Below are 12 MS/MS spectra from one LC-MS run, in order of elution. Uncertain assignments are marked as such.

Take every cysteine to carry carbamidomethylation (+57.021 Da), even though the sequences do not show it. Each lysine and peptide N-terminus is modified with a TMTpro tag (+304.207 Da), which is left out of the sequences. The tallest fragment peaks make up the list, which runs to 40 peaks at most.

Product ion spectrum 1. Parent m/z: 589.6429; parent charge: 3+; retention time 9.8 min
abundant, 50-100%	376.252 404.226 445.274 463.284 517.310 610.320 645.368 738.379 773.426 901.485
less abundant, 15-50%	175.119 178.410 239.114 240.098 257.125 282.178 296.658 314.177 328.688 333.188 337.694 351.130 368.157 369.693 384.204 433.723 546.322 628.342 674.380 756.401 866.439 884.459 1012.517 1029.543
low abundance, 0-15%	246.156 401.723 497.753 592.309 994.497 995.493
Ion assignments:
mz,ion
175.119,y1
246.156,y2
333.188,y3
404.226,y4
517.310,y5
645.368,y6
773.426,y7
901.485,y8
1029.543,y9
376.252,b1
463.284,b2
610.320,b3
738.379,b4
866.439,b5
994.497,b6
628.342,y6-17
756.401,y7-17
884.459,y8-17
1012.517,y9-17
445.274,b2-18
546.322,b3-64
592.309,b3-18
674.380,b4-64
257.125,int QQ
995.493,b6 M+1
Suggested sequence: ASM[Oxidation]QQQQQLASAR 99%
Protein: Chromatin target of PRMT1 protein (CHTOP, Q9Y3Y2)
Protein's organism: Homo sapiens
Stretches of unproven order: none

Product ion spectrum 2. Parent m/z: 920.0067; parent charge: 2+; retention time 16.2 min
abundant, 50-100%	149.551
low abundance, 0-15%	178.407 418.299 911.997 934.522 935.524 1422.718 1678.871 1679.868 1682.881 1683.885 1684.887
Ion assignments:
mz,ion
934.522,y8
418.299,b1
935.524,y8 M+1
Suggested sequence: LSTSPDVIQGHQPR 60%; alternatively none of these 40%

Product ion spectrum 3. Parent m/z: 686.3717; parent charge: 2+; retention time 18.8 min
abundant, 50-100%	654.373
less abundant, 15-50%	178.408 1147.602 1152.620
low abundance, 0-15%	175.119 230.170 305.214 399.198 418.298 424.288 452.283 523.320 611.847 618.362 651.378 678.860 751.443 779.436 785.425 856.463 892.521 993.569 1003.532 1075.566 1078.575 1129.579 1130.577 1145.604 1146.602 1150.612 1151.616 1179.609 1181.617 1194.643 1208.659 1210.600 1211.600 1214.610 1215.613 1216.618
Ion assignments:
mz,ion
175.119,y1
452.283,b1
523.320,b2
651.378,b3
779.436,b4
892.521,b5
993.569,b6
785.425,y7-64
856.463,y8-64
1179.609,b8-18
424.288,a1
751.443,a4
654.373,p-64(2+)
305.214,cleaved tag
Suggested sequence: FAQQITGM[Oxidation]R 90%
Protein: Ras-related protein Rab-12 (RAB12, Q6IQ22)
Protein's organism: Homo sapiens
Stretches of unproven order: G7-M8

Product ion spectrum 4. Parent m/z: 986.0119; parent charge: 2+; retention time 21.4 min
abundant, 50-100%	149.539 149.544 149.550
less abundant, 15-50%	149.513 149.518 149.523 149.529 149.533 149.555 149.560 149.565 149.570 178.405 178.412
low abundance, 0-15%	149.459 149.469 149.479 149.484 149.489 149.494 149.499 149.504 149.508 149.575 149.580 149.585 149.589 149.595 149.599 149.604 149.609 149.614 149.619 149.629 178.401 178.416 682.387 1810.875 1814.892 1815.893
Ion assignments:
mz,ion
682.387,y3
Suggested sequence: TGQYSGIYDCAK 60%; alternatively none of these 40%

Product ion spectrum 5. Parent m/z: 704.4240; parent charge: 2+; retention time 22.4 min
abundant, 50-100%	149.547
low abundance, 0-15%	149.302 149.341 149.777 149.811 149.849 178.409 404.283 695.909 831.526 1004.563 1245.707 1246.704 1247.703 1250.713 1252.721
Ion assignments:
mz,ion
1004.563,y10
404.283,b1
831.526,b6
695.909,p-17(2+)
Suggested sequence: VGSLGLPAHPR 60%; alternatively none of these 40%

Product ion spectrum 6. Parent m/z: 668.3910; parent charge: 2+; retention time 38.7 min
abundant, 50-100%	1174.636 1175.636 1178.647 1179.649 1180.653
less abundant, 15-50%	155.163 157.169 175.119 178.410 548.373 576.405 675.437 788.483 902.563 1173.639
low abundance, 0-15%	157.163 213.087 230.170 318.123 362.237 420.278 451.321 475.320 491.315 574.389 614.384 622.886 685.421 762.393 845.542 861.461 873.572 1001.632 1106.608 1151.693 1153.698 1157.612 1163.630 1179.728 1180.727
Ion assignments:
mz,ion
175.119,y1
861.461,y7
362.237,b1
475.320,b2
675.437,b4
1001.632,b7
318.123,y2-17
Suggested sequence: GLLSNVLCR 90%
Protein: Leukemia inhibitory factor (LIF, P15018)
Protein's organism: Homo sapiens
Stretches of unproven order: L3-S4, N5-L7

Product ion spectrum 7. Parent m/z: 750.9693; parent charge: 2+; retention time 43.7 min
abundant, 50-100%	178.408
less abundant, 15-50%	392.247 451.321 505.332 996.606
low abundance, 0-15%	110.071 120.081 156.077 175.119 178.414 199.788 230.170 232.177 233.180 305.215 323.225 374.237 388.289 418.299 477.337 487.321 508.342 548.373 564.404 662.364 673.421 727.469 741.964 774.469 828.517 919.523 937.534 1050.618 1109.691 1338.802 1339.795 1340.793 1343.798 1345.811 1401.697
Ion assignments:
mz,ion
451.321,y1
564.404,y2
727.469,y3
828.517,y4
996.606,y6
1109.691,y7
392.247,b1
505.332,b2
673.421,b4
774.469,b5
937.534,b6
1050.618,b7
487.321,b2-18
919.523,b6-18
477.337,a2
741.964,p-18(2+)
305.215,cleaved tag
Suggested sequence: SLPATYIK 99%
Protein: Regulating synaptic membrane exocytosis protein 3 (RIMS3, Q9UJD0)
Protein's organism: Homo sapiens
Stretches of unproven order: P3-A4

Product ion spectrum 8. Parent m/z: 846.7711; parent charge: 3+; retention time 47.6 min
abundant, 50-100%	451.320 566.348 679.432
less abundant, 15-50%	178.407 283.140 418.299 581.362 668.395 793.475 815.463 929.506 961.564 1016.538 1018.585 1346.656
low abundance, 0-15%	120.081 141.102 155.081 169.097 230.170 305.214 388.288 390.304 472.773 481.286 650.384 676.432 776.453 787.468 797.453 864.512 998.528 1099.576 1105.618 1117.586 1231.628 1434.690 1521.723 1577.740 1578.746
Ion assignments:
mz,ion
451.320,y1
566.348,y2
679.432,y3
793.475,y4
864.512,y5
961.564,y6
481.286,y6(2+)
1018.585,y7
1105.618,y8
418.299,b1
581.362,b2
668.395,b3
815.463,b4
929.506,b5
1016.538,b6
1117.586,b7
1231.628,b8
1346.656,b9
1577.740,b12
776.453,y4-17
472.773,y6-17(2+)
650.384,b3-18
797.453,b4-18
998.528,b6-18
1099.576,b7-18
390.304,a1
787.468,a4
141.102,int PA-28
155.081,int GP
169.097,int PA
283.140,int PAN
120.081,immonium F
305.214,cleaved tag
1578.746,b12 M+1
Suggested sequence: IYSFNSTNDSSGPANLDK 99%
Protein: ATP-dependent RNA helicase DHX29 (DHX29, Q7Z478)
Protein's organism: Homo sapiens
Stretches of unproven order: none

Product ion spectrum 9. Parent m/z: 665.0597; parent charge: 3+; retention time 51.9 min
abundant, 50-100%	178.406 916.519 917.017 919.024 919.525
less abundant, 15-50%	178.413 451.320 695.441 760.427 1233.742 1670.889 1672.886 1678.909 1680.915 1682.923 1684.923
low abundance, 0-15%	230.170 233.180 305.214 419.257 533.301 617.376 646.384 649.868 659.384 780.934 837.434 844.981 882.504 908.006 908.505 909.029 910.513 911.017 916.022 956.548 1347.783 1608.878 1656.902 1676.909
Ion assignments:
mz,ion
451.320,y1
695.441,y3
1233.742,y7
617.376,y7(2+)
1347.783,y8
419.257,b1
533.301,b2
646.384,b3
760.427,b4
956.548,b6
649.868,b8(2+)
659.384,p-17(3+)
305.214,cleaved tag
Suggested sequence: NNLNPVWRPFK 99%
Protein: Copine-3 (CPNE3, O75131)
Protein's organism: Homo sapiens
Stretches of unproven order: P5-V6, W7-R8, P9-F10

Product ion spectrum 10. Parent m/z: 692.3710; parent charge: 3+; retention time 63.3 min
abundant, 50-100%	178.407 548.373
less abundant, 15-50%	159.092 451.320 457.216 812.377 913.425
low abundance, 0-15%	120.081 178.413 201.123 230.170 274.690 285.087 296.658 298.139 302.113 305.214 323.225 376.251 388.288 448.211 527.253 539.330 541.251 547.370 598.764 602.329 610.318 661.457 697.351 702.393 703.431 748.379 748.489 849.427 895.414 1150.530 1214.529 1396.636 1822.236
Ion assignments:
mz,ion
451.320,y1
548.373,y2
274.690,y2(2+)
661.457,y3
748.489,y4
376.251,b1
610.318,b3
697.351,b4
812.377,b5
913.425,b6
1214.529,b8
748.379,b5-64
849.427,b6-64
895.414,b6-18
1150.530,b8-64
1396.636,b10-18
201.123,int LS
302.113,int WD
159.092,immonium W
305.214,cleaved tag
Suggested sequence: ASM[Oxidation]SDTWDLSLPK 99%
Protein: Centrosomal protein of 192 kDa (CEP192, Q8TEP8)
Protein's organism: Homo sapiens
Stretches of unproven order: S2-M3, W7-D8

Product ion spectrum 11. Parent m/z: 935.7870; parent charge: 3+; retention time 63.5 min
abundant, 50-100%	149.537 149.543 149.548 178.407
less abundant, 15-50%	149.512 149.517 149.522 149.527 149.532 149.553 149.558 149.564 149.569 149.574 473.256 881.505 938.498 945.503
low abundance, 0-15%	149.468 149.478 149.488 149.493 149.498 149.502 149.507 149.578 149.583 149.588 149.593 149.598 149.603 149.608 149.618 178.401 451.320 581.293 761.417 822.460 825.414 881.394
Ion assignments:
mz,ion
451.320,y1
761.417,y3
945.503,y5
473.256,y5(2+)
581.293,b2
825.414,b4
938.498,b5
881.505,y5-64
Suggested sequence: EM[Oxidation]PFITCDEFNGVPSYM[Oxidation]K 90%
Protein: SKA complex subunit 1 (SKA1, Q96BD8)
Protein's organism: Homo sapiens
Stretches of unproven order: E1-M2, P3-F4, T6-V13, P14-S15, Y16-M17

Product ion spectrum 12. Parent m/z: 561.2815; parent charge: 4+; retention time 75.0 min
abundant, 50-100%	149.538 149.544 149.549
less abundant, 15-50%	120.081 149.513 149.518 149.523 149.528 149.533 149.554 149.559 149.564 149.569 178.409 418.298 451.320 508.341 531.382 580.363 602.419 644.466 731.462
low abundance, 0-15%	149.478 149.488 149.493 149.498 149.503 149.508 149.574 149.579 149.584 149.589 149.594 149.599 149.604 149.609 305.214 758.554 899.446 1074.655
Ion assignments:
mz,ion
451.320,y1
580.363,y2
899.446,y5
418.298,b1
531.382,b2
602.419,b3
731.462,b4
120.081,immonium F
305.214,cleaved tag
Suggested sequence: LLAEMSSFCGDM[Oxidation]EK 95%
Protein: Apoptosis inhibitor 5 (API5, Q9BZZ5)
Protein's organism: Homo sapiens
Stretches of unproven order: M5-C9, G10-M12

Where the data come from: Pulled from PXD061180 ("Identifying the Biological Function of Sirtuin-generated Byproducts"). Origin (species): Homo sapiens. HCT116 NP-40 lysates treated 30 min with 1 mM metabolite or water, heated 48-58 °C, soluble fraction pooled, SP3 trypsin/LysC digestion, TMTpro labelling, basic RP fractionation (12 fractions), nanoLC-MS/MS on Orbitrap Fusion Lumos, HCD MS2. Experimental condition: strain: HCT116; material: cell lysate; extract: soluble fraction after 48-58 °C heat gradient; multiplexed treatments: water control, O-acetyl-ADP-ribose, ADP-ribose, nicotinamide, NAD, AMP (1 mM each). The digest was prepared with trypsin. Instrument: Orbitrap Fusion Lumos; fragmentation: HCD.